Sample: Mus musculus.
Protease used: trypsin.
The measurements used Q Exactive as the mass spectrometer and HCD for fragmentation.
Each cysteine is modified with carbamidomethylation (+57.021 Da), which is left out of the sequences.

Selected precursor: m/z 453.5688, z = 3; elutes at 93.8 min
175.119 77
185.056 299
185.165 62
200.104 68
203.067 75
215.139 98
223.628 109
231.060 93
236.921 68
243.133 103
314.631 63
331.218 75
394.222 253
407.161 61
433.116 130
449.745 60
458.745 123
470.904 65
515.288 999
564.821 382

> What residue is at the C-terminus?
R, arginine.

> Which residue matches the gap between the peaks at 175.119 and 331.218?
Difference 156.099, in line with arginine (R) (residue mass 156.101).

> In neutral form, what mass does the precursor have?
Computed: 1357.685 Da. Method: (m/z − 1.00728) × 3.

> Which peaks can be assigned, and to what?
{"y1 +R": 175.119, "y2 +R": 331.218, "y3++ +D": 223.628, "y6++ +ILD": 394.222, "y7++ +E": 458.745, "y8++ +L": 515.288, "y9++ +V": 564.821, "b2 +DD": 231.060, "y7-H2O++": 449.745, "a2": 203.067, "int. LE-CO": 215.139, "int. LE": 243.133}

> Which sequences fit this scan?
- DDVLEILDDRR (confident, 99%)

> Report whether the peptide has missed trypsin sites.
Count: 1. Location: after R10.

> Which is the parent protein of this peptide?
Epidermal growth factor receptor kinase substrate 8 (Eps8, Q08509), residues 554 to 564.